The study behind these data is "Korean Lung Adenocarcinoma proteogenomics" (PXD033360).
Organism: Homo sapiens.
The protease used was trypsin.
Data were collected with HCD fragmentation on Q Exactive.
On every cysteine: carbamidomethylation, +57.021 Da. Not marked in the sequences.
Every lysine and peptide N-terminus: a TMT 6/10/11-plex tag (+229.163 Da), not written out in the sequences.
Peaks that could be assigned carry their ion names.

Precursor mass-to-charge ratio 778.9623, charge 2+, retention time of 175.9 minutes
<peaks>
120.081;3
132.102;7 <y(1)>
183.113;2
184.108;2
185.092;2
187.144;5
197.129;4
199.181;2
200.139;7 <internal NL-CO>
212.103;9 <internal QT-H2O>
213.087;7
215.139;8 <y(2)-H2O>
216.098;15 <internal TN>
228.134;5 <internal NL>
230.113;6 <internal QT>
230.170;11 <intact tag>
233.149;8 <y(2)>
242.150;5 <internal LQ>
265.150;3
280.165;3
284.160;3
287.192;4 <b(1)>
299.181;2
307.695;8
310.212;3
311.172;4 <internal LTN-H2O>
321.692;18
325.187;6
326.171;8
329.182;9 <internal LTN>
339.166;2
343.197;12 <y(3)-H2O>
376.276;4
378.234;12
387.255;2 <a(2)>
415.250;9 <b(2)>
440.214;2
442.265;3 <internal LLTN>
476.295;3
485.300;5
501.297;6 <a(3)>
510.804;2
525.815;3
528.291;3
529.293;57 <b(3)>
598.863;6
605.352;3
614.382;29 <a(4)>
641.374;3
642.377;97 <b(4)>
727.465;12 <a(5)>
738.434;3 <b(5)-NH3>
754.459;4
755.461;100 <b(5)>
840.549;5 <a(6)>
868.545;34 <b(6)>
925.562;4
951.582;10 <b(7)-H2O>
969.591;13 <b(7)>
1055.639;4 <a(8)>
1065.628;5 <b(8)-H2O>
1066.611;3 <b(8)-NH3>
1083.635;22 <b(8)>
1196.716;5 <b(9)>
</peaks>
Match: GQNLLLTNLQTI
Reliability: almost certain, 99%
Lower-ranked matches: none found
Theoretical neutral mass: 1555.9136 Da
Precursor mass error: -2.3 ppm
Bond coverage: 11 of 11